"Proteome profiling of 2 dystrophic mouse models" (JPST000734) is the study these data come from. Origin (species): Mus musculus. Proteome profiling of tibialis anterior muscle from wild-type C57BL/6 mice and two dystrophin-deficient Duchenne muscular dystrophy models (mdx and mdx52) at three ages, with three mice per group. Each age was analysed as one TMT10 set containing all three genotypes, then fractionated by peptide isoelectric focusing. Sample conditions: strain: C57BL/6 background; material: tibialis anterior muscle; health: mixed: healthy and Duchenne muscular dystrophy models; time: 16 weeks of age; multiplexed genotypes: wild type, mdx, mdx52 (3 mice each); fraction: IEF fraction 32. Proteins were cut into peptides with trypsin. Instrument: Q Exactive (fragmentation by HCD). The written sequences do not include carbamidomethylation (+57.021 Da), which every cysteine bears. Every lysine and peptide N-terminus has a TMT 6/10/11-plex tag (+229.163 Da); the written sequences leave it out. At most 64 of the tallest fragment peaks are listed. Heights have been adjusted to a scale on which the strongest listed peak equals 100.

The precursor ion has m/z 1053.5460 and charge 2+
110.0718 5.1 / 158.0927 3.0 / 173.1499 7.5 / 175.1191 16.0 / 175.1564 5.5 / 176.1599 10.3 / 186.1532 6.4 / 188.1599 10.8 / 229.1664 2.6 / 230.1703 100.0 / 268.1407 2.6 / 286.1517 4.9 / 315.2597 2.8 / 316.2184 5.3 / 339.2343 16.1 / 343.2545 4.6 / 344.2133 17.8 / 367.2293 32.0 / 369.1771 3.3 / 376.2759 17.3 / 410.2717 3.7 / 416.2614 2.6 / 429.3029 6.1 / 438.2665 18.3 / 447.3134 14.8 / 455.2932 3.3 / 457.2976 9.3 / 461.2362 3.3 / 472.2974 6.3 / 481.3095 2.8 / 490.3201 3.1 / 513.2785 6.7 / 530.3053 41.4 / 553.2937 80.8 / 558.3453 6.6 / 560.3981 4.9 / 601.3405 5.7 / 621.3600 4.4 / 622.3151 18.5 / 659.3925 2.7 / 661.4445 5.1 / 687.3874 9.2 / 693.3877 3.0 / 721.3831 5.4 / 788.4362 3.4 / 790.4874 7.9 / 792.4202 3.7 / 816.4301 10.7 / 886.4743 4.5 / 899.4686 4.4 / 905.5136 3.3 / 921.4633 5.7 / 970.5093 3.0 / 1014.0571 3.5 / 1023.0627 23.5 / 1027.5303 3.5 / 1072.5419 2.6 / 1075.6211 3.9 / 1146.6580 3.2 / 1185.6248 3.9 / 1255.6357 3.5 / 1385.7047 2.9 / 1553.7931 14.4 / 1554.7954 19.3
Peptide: HADS(-h2o)VAELGEQIDNLQR, very likely
Modified residues: dehydration on S4 | Elemental formula: C86[13C]4H145N26[15N]O31 | Calculated mass: 2105.0704 Da | Share of listed intensity explained: 62% | Bonds covered: 12 of 16 | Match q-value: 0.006 | Precursor neutral mass: 2105.077 Da
Peak assignments: 110.0718 is immonium H; 158.0927 is y1-NH3; 175.1191 is y1; 230.1703 is whole tag; 286.1517 is y2-NH3; 339.2343 is a1; 367.2293 is b1; 369.1771 is internal-S(-h2o)VAE; 410.2717 is a2; 416.2614 is y3; 438.2665 is b2; 513.2785 is y4-NH3; 530.3053 is y4; 553.2937 is b3; 622.3151 is b4; 693.3877 is a5; 721.3831 is b5; 792.4202 is b6; 886.4743 is y7; 921.4633 is b7; 1072.5419 is y9; 1185.6248 is y10; 1385.7047 is y12; 1553.7931 is y14; 1554.7954 is y14 isotope